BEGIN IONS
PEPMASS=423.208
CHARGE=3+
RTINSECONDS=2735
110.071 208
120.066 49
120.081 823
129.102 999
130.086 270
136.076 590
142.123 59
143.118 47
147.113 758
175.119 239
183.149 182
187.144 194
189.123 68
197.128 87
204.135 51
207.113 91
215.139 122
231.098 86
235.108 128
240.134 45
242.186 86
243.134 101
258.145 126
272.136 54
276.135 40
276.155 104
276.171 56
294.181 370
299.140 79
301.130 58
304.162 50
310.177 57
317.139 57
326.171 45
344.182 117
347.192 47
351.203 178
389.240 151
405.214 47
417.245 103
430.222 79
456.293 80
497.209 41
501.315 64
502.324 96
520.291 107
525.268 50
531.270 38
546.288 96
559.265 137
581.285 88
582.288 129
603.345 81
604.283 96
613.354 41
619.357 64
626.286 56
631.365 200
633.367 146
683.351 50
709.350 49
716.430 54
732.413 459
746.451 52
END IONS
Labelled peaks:
mz,ion
175.119,y1 +R
304.162,y2 +E
417.245,y3 +I
546.288,y4 +E
709.350,y5 +Y
317.139,b2 +RC[+57.0215]
430.222,b3 +L
559.265,b4 +E
531.270,a4
136.076,imm. Y
First choice: RC[+57.0215]LEYEIER (confidence 0.90)
Modified residues: carbamidomethylation on C2 | Calculated monoisotopic mass: 1266.6027 Da | Bond coverage: 7 of 8 | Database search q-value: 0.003

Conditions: Enzyme: trypsin. MS/MS on Orbitrap Exploris 480, fragmentation by HCD.